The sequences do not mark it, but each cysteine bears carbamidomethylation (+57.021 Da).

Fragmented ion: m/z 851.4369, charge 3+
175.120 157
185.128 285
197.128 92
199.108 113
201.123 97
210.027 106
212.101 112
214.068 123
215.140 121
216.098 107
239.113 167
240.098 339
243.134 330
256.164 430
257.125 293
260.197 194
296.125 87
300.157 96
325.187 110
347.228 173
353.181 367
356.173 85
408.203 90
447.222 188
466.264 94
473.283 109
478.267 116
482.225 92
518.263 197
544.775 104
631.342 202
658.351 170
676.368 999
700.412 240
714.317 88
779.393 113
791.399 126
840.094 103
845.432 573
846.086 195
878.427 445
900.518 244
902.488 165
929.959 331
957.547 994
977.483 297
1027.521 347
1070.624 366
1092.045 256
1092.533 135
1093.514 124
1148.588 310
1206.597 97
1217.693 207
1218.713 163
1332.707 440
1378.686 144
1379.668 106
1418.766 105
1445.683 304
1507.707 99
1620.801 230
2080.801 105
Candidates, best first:
1) QQLESYISRVEEIVSDPTMSLK (0.99)
Mods: none
Elemental formula: C110H182N28O39S
Backbone bonds with an ion: 11 of 21
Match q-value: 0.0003
Source protein: Endoplasmic reticulum chaperone BIP (ASPBRDRAFT_42852, A0A1L9UIM5)
Protein's organism: Aspergillus brasiliensis
Observed mass: 2551.289 Da
Residues whose order the peaks leave open: S5-Y6, I7-I13, P17-T18, L21-K22
Annotated peaks:
mz,ion
676.368,y6
845.432,parent-H2O³⁺
878.427,y8
353.181,b3-NH3
1027.521,y18²⁺
240.098,b2-NH3
929.959,b16-H2O²⁺
243.134,LE internal
1148.588,y20²⁺
1445.683,b12-NH3
977.483,y9
257.125,b2
1092.045,y19²⁺
260.197,y2
347.228,y3
658.351,y6-H2O
239.113,b2-H2O
902.488,y16²⁺
791.399,y7
215.140,LE-CO internal
478.267,y4
779.393,b13-H2O²⁺
199.108,PT internal
544.775,b9-NH3²⁺
201.123,IS internal
482.225,b4-NH3

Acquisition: The analysed material came from Aspergillus brasiliensis CBS 101740. The sample: strain: CBS 101740; material: conidia; treatment: untreated control; dose: 0 J/cm2. The peptides result from digestion with trypsin. These spectra were measured on Q Exactive HF.